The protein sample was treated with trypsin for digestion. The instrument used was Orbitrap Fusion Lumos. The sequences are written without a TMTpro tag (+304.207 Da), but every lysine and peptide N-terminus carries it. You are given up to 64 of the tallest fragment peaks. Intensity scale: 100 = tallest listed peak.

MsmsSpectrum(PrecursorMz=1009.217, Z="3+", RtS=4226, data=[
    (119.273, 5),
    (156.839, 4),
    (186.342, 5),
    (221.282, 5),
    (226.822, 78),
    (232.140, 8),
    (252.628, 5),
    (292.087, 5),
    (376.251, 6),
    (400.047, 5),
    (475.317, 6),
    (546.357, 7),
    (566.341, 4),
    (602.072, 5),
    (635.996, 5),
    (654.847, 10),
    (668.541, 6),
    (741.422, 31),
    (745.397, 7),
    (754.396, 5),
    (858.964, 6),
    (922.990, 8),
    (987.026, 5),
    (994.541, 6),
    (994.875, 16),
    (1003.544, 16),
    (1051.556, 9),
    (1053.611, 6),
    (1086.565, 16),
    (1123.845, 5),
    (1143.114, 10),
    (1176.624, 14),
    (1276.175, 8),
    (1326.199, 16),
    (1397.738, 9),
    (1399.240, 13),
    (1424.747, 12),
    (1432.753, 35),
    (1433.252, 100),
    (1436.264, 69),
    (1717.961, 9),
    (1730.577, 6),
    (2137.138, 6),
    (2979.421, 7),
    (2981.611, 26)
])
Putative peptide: AVAEQGYREPTPIQQQAIPAVLEGR
Confidence in the match: fairly high, 90%
Alternative assignments: none in contention
Mods: only the fixed ones
Chemical formula: C127[13C]7H218N36[15N]2O41
Calculated mass: 3024.6317 Da
Neutral mass: 3024.629 Da
Stretches of unproven order: E4-E9, P10-I13, Q16-A17, P19-E23, G24-R25
Fragment annotation:
y2+: 232.140
y7+: 741.422
y10+: 1053.611
y16+: 1717.961
y23++: 1276.175
b1+: 376.251
b2+: 475.317
b3+: 546.357
b9++: 654.847
b13++: 858.964
b14++: 922.990
b15++: 987.026
b17++: 1086.565
b18++: 1143.114
b23++: 1397.738
prec-NH3+++: 1003.544